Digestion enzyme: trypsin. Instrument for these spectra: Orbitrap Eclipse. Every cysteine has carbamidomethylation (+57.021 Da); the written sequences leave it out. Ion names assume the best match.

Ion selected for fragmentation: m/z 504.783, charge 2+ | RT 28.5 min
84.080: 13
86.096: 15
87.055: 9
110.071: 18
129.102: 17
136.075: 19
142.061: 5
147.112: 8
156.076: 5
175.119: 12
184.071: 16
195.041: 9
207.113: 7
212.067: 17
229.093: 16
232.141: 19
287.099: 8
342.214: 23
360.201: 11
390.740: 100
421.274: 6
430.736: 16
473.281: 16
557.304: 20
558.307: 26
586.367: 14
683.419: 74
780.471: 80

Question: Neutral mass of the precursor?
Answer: By the relation M = (m/z − 1.00728) × 2, M is 1007.551 Da.

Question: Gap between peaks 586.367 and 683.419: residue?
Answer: gap=97.052; residue=proline (P); residue mass=97.053

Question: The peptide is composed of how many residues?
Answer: It has 9 residues.

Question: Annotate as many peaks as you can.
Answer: 175.119 y1 +R; 360.201 y3 +GQ; 473.281 y4 +L; 586.367 y5 +L; 683.419 y6 +P; 342.214 y6^2+; 780.471 y7 +P; 390.740 y7^2+; 229.093 b2 +NN; 212.067 b2-NH3; 87.055 a1; 86.096 imm. L/I

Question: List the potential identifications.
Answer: NNPPLLGQR - 99%

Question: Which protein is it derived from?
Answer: Uncharacterized protein (TGME49_262935, S8GD01), residues 573 to 581.

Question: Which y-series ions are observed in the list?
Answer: y1, y3, y4, y5, y6 and y7.

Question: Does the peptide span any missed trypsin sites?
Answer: The peptide contains none.

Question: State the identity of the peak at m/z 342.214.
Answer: Identity of m/z 342.214: y6^2+ - the last 6 residues (PLLGQR), charge 2+.